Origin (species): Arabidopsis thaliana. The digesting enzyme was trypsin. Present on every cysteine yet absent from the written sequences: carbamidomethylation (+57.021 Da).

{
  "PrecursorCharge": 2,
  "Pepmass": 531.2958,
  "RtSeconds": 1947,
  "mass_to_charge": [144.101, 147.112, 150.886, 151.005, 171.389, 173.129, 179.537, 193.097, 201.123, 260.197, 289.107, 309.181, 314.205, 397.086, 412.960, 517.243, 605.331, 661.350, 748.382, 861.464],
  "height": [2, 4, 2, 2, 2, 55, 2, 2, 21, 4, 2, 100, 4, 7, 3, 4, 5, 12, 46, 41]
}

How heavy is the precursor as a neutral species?
Result 1060.577 Da; calc: (m/z − 1.00728) × 2.

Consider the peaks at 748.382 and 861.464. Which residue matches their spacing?
Difference 113.082, in line with leucine or isoleucine (L/I) (residue mass 113.084).

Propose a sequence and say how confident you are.
SILSQGSELK
How sure: 99%

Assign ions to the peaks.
[(147.112, "y1"), (260.197, "y2"), (661.350, "y6"), (748.382, "y7"), (861.464, "y8"), (201.123, "b2"), (314.205, "b3"), (173.129, "a2")]

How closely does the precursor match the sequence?
By calculation the m/z is 531.2955, which means an error of +0.6 ppm.

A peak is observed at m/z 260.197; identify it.
Peak at m/z 260.197, assigned y2: the last 2 residues (LK), charge 1+.

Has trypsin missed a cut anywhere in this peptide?
None.